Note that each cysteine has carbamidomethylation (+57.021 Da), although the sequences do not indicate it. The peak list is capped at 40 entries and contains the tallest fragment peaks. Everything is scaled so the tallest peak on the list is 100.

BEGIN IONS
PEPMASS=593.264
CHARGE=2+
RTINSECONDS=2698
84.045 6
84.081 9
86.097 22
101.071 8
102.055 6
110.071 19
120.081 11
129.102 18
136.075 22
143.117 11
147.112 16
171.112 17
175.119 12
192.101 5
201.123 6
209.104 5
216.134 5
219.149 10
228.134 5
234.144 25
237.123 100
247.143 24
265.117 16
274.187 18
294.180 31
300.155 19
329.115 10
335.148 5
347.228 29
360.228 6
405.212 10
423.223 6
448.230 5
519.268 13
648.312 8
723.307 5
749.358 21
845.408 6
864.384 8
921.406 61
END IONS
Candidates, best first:
  TYGDTEAICR, almost certain
Modified residues: only the fixed ones; Calculated monoisotopic mass: 1184.5132 Da; Explained intensity: 48%; Protein match: Plasma membrane calcium-transporting ATPase 2 (Atp2b2, Q9R0K7); Cleavage: one end was not made by the enzyme; Residues the ladder does not order: T1-Y2
Peak annotations: 84.045 is imm. E-H2O, 86.097 is imm. L/I, 102.055 is imm. E, 136.075 is imm. Y, 175.119 is y1, 237.123 is a2, 265.117 is b2, 335.148 is y2, 448.230 is y3, 519.268 is y4, 648.312 is y5, 749.358 is y6, 864.384 is y7, 921.406 is y8

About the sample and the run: Source organism: Mus musculus. Conditions of this sample: genotype: wild type. Digestion was done with trypsin. Instrument = Q Exactive Plus; fragmentation = HCD.